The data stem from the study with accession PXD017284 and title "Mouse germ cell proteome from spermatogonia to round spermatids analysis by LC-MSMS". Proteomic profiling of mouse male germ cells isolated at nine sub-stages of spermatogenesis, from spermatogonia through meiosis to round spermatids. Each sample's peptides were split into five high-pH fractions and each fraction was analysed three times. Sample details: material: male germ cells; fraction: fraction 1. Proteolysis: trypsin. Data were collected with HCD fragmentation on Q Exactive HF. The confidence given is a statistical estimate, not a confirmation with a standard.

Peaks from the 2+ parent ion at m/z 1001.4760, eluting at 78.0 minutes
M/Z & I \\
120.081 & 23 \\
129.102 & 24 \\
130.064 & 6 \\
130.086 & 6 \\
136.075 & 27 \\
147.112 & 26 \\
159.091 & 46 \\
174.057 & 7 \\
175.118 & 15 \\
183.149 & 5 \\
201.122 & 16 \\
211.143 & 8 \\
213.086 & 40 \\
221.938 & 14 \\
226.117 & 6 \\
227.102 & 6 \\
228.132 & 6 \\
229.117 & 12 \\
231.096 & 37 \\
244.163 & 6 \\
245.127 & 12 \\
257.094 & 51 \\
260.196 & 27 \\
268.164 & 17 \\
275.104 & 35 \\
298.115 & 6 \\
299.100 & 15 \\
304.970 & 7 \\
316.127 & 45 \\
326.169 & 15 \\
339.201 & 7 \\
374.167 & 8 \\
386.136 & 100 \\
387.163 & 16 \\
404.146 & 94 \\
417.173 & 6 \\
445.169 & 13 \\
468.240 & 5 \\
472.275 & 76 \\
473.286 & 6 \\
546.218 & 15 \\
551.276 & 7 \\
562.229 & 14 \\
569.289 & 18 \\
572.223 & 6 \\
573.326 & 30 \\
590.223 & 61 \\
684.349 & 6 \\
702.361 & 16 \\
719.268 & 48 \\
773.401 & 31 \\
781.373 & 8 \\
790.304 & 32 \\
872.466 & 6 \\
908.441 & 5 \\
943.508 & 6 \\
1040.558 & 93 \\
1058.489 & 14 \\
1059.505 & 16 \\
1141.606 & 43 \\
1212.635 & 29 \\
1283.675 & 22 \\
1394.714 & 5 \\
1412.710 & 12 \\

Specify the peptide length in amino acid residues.
Its length is 18 residues.

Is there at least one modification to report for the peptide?
Yes, it is modified: acetylation on the N-terminus.

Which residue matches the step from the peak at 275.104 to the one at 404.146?
For a gap of 129.042, the match is glutamate (E), with residue mass 129.043.

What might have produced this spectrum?
(+42.01)-MTEWEAATPAVAETPDIK
Chance of being right: 0.99

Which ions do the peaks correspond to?
129.102 is y1-18, 130.086 is y1-17, 147.112 is y1, 159.091 is imm W, 174.057 is b1, 201.122 is internal DI-28, 213.086 is internal PD, 229.117 is internal DI, 231.096 is internal TE, 257.094 is b2-18, 260.196 is y2, 268.164 is internal PAV, 275.104 is b2, 298.115 is internal EW-18, 316.127 is internal EW, 326.169 is internal PDI, 339.201 is internal PAVA, 386.136 is b3-18, 387.163 is internal WEA, 404.146 is b3, 417.173 is internal TEW, 445.169 is internal EWE, 468.240 is internal PAVAE, 472.275 is y4, 546.218 is internal TEWE, 562.229 is a4, 569.289 is internal PAVAET, 573.326 is y5, 590.223 is b4, 684.349 is y6-18, 702.361 is y6, 719.268 is b5, 773.401 is y7, 790.304 is b6, 872.466 is y8, 943.508 is y9, 1040.558 is y10, 1141.606 is y11, 1212.635 is y12, 1283.675 is y13, 1394.714 is y14-18, 1412.710 is y14

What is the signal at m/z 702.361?
Peak m/z 702.361 -> y6: the last 6 residues (ETPDIK), charge 1+.

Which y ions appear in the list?
y1, y2, y4, y5, y6, y7, y8, y9, y10, y11, y12, y13 and y14.

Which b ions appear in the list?
b1, b2, b3, b4, b5 and b6.